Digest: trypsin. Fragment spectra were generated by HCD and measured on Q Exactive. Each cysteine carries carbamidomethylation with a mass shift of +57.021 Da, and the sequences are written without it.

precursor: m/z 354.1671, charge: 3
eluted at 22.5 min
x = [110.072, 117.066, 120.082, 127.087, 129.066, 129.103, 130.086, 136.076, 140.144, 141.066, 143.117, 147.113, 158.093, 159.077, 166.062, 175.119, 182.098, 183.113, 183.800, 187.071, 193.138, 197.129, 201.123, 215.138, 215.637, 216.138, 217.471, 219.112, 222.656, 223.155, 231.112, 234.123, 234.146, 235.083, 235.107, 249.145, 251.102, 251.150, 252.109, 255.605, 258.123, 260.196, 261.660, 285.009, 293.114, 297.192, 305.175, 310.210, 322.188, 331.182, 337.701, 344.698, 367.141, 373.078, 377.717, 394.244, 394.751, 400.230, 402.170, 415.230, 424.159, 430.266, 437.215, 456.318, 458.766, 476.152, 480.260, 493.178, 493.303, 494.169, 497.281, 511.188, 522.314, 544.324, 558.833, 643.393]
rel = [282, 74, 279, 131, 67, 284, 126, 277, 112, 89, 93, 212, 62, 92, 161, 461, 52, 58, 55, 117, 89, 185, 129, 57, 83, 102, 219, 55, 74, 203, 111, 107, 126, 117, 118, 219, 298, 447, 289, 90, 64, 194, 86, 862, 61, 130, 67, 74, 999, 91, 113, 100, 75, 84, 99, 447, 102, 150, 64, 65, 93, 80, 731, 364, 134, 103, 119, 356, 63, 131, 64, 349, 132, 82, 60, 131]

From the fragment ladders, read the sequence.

For the precursor at m/z 354.1671 in charge state 3+, the neutral mass is 1059.479 Da.

Series: y; read from: C-terminus; start: water plus a proton (19.018):
y1 175.119: +156.101 = R
y2 322.188: +147.069 = F
y3 437.215: +115.027 = D
Between the last y ion and the whole peptide (MH+): 623.27 = residues not identified by this step

Reading the b ions from the N-terminus, with a proton (1.007) as the start:
b2 252.109: +251.102 = possibly H + N
b3 367.141: +115.032 = D
b4 424.159: +57.018 = G
b5 511.188: +87.029 = S

The complement of y 437.215 lies 113.09 from b 511.188: L/I

Result: <gap 251.102>DGSLDFR, incomplete where a mass is shown. L = Leu or Ile.

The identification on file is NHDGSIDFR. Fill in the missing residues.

251.102 = NH (calculated 251.102)
Calculated mass 1059.473 Da; observed 1059.479 Da.

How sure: 99%
Ion assignments: {"110.072": "immonium H", "120.082": "immonium F", "158.093": "y1-NH3", "175.119": "y1", "219.112": "y3 2+", "235.083": "b2-NH3", "252.109": "b2", "322.188": "y2", "367.141": "b3", "424.159": "b4", "437.215": "y3", "493.178": "b5-H2O", "494.169": "b5-NH3", "511.188": "b5"}